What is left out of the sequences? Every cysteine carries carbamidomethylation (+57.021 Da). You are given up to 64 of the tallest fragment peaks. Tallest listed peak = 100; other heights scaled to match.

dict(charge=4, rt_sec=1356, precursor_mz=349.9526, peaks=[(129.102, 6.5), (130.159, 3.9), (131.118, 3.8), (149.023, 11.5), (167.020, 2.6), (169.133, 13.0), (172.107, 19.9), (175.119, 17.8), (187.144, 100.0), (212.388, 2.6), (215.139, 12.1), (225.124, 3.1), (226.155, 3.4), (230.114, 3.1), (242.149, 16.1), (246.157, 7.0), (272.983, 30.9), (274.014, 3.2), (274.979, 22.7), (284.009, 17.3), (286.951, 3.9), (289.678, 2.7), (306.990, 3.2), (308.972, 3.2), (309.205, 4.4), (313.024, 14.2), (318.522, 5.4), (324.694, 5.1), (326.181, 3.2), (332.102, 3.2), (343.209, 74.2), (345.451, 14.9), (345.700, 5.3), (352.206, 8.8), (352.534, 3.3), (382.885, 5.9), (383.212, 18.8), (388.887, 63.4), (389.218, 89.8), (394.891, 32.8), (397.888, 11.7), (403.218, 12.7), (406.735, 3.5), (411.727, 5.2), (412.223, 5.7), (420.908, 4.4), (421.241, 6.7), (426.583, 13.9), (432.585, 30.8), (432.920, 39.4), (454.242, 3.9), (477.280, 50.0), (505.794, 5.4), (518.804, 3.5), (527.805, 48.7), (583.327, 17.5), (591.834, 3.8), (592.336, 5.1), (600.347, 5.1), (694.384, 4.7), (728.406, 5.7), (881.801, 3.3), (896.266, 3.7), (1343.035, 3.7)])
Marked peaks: 187.144 a2; 343.209 y3; 477.280 y8++; 432.920 y11+++ 13C; 394.891 y10+++; 432.585 y11+++; 172.107 y3++; 175.119 y1; 242.149 internal LQ; 345.451 parent-H2O++++; 215.139 b2; 352.206 b9+++; 246.157 y2; 728.406 y6; 318.522 y8+++; 345.700 parent-NH3++++; 592.336 y10++ 13C; 600.347 y5; 324.694 y11++++; 454.242 y4-H2O; 591.834 y10++; 518.804 y9-H2O++; 226.155 internal PK; 326.181 y3-NH3; 230.114 internal QT
Best candidate: TLQTPKQKEPAR - 0.99
Intensity explained: 49% | Backbone bonds with an ion: 8 of 11 | Species: Homo sapiens | Precursor neutral mass: 1395.781 Da

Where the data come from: Species: Homo sapiens. Proteins were proteolysed with trypsin. Fragmentation method: HCD.